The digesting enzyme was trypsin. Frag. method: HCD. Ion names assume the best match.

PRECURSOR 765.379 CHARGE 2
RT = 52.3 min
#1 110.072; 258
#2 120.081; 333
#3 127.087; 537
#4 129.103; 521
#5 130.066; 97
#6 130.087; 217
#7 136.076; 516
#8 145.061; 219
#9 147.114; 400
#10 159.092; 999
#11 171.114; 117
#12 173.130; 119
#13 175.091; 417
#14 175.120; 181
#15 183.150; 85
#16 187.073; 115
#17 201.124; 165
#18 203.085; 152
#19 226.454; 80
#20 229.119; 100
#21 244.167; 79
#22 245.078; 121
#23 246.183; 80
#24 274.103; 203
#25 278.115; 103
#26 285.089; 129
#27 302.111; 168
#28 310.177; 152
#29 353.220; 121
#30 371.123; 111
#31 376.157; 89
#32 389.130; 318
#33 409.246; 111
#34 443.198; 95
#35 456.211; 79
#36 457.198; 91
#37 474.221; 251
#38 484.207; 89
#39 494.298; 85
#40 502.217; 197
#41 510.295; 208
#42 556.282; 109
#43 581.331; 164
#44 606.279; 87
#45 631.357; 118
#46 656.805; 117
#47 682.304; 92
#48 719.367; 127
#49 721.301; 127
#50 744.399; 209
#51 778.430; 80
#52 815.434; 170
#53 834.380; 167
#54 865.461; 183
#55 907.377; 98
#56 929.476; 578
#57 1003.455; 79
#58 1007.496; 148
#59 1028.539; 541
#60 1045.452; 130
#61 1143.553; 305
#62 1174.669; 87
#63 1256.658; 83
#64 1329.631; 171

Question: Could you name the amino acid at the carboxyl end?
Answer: Lysine, written K.

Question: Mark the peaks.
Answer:
929.476	y8
1028.539	y9
129.103	y1-H2O
136.076	Y immonium
147.114	y1
389.130	b4
474.221	a5
145.061	b2
130.087	y1-NH3
744.399	y6
510.295	y4
274.103	b3
502.217	b5
815.434	y7
581.331	y5
409.246	y3
371.123	b4-H2O
484.207	b5-H2O
1256.658	y11
246.183	y2

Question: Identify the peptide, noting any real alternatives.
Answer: SGEDLVNAYATYVK
Probability correct: 99%
Other candidates: n/a
Probable second peptide in the scan: AMWDYSFHALYK, charge 2, m/z 766.36; its peaks: b2 203.085, y2 310.177, y4 494.298, y5 631.357, y6 778.430, y7 865.461, y9 1143.553, y10 1329.631